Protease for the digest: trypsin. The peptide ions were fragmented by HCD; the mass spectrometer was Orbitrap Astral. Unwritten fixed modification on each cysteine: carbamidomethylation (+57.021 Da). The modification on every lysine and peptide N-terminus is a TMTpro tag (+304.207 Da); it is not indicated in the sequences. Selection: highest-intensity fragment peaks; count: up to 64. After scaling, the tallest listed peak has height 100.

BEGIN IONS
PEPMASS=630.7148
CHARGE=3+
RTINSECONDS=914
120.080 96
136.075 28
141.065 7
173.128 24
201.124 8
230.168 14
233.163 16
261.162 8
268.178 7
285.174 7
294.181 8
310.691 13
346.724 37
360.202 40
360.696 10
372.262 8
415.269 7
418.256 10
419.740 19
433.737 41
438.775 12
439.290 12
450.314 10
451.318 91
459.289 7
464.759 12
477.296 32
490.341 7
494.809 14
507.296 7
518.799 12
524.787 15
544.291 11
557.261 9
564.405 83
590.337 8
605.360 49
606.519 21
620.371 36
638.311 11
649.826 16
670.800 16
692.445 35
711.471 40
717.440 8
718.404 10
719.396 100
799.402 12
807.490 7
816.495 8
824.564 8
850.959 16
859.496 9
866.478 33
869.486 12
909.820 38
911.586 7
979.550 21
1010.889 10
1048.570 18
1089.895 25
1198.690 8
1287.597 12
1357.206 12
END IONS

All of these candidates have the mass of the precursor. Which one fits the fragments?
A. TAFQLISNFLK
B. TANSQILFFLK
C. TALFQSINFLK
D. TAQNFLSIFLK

Final answer: D, TAQNFLSIFLK.

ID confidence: 99%
Fragment annotation: 120.080 [Imm-F], 173.128 [internal LS-CO], 201.124 [internal LS], 451.318 [y1], 459.289 [b2-H2O], 477.296 [b2], 564.405 [y2], 605.360 [b3], 711.471 [y3], 719.396 [b4], 824.564 [y4], 866.478 [b5], 911.586 [y5], 979.550 [b6], 1048.570 [b7-H2O]